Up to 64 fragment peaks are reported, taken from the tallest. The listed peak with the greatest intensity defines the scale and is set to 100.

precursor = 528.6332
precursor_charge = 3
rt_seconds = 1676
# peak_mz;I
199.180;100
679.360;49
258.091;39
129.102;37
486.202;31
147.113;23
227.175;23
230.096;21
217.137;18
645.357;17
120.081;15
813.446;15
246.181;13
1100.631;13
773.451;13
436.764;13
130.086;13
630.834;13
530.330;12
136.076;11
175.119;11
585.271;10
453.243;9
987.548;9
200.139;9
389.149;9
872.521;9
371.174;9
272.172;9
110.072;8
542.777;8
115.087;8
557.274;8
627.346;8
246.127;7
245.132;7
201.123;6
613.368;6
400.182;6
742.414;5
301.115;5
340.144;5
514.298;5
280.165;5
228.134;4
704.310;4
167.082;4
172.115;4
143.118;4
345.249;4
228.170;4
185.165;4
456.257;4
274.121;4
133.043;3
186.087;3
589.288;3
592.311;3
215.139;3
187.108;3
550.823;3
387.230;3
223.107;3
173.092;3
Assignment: IIPC(+57.02)LDVKDGQVVK
Assignment confidence: 99%
PTMs: carbamidomethylation on C4
Elemental formula: C70H122N18O21S
Precursor error: +1.6 ppm
Matched intensity: 74%
Bond coverage: 11 of 13
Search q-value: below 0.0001
Matched peaks: 147.113 is y1+; 246.181 is y2+; 345.249 is y3+; 530.330 is y5+; 645.357 is y6+; 773.451 is y7+; 387.230 is y7++; 872.521 is y8+; 436.764 is y8++; 987.548 is y9+; 1100.631 is y10+; 550.823 is y10++; 630.834 is y11++; 679.360 is y12++; 453.243 is y12+++; 227.175 is b2+; 129.102 is y1-H2O+; 130.086 is y1-NH3+; 228.170 is y2-H2O+; 627.346 is y6-H2O+; 199.180 is a2+; 186.087 is int GQ; 200.139 is int QV-CO; 228.134 is int QV; 230.096 is int PC(+57.02)-CO; 246.127 is int C(+57.02)L-CO; 258.091 is int PC(+57.02); 274.121 is int C(+57.02)L; 301.115 is int DGQ; 371.174 is int IPC(+57.02); 389.149 is int C(+57.02)LD; 400.182 is int DGQV; 486.202 is int PC(+57.02)LD; 585.271 is int PC(+57.02)LDV; 133.043 is imm C(cam)

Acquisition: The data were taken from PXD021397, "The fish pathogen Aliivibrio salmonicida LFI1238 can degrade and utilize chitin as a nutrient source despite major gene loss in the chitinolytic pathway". Species: Aliivibrio salmonicida LFI1238. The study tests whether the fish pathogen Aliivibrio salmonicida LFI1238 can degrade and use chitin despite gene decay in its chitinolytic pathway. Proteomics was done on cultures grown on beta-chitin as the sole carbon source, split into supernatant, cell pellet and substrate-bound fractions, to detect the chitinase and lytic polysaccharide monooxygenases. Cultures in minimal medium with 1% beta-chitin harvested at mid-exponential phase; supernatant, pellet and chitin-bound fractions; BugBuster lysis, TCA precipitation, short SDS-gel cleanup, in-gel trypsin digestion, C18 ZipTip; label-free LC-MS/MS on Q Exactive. The protein sample was treated with trypsin for digestion. Spectra from Q Exactive, fragmentation method HCD.